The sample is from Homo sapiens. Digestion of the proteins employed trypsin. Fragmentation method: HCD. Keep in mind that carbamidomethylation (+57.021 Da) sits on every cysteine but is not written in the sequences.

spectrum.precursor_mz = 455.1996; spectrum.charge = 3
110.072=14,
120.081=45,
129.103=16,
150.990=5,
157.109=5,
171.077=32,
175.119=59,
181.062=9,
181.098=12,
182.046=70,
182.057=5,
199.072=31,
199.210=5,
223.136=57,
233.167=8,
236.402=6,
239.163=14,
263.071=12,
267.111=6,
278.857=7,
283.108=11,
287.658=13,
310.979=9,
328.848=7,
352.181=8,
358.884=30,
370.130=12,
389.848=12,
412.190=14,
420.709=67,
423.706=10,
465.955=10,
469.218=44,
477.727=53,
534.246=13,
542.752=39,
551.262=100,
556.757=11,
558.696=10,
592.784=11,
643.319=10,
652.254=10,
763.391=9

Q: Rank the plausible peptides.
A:
#1 DM[Oxidation]FNHEENRR (0.99)

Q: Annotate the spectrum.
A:
* 551.262 = y(8)++
* 420.709 = y(6)++
* 175.119 = y(1)
* 223.136 = y(3)++
* 477.727 = y(7)++
* 120.081 = imm(F)
* 469.218 = y(7)-NH3++
* 542.752 = y(8)-NH3++
* 199.072 = b(2)-CH4SO
* 110.072 = imm(H)
* 412.190 = y(6)-NH3++
* 287.658 = y(4)++
* 263.071 = b(2)
* 352.181 = y(5)++
* 267.111 = internal-HE
* 157.109 = y(1)-H2O

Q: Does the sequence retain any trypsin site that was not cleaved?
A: 1 skipped, after R9.

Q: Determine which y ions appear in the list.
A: y1, y3, y4, y5, y6, y7 and y8.